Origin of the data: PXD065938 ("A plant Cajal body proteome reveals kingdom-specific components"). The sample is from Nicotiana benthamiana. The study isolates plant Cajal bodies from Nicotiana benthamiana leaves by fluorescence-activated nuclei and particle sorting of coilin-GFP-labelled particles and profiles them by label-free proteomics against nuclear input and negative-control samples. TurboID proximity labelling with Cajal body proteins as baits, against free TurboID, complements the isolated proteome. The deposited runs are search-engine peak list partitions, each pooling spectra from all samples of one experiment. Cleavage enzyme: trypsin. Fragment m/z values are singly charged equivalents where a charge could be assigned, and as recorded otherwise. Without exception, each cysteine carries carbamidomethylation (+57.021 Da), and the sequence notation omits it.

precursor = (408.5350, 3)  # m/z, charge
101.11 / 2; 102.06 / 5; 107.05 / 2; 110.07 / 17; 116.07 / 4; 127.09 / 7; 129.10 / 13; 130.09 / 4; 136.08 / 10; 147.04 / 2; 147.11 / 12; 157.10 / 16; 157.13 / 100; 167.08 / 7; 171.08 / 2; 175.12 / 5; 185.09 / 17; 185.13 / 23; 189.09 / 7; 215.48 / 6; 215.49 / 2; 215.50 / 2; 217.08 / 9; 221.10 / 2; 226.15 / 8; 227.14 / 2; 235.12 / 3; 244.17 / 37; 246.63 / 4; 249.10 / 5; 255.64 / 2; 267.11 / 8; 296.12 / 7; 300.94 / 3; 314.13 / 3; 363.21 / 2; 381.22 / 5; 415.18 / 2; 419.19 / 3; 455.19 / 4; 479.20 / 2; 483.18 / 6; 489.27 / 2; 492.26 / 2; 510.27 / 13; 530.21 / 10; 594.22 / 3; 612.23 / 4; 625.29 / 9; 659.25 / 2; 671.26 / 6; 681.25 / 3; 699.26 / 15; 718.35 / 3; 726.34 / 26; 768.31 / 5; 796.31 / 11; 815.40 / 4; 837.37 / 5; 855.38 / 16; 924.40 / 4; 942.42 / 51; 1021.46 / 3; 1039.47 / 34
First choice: ALPSETDEHPK - 99%
Mods: none; Matched intensity: 83%; Bonds covered: 9 of 10; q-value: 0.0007
Fragment assignments:
mz,ion
157.13,a2
942.42,y8
244.17,y2
1039.47,y9
726.34,y6
185.13,b2
185.09,PS internal
110.07,imm(H)
855.38,y7
157.10,PS-CO internal
129.10,y1-H2O
510.27,y4
147.11,y1
530.21,PSETD internal
217.08,SE internal
625.29,y5
226.15,y2-H2O
267.11,EH internal
296.12,PSE-H2O internal
167.08,PS-H2O internal
189.09,SE-CO internal
483.18,TDEH internal
249.10,EH-H2O internal
381.22,y3
102.06,imm(E)
837.37,y7-H2O
246.63,y4-H2O^2
924.40,y8-H2O
130.09,y1-NH3
314.13,PSE internal
1021.46,y9-H2O
419.19,y7-H2O^2
235.12,HP internal
415.18,PSET internal
492.26,y4-H2O
659.25,PSETDE internal
255.64,y4^2
101.11,imm(K)
227.14,y2-NH3
363.21,y3-H2O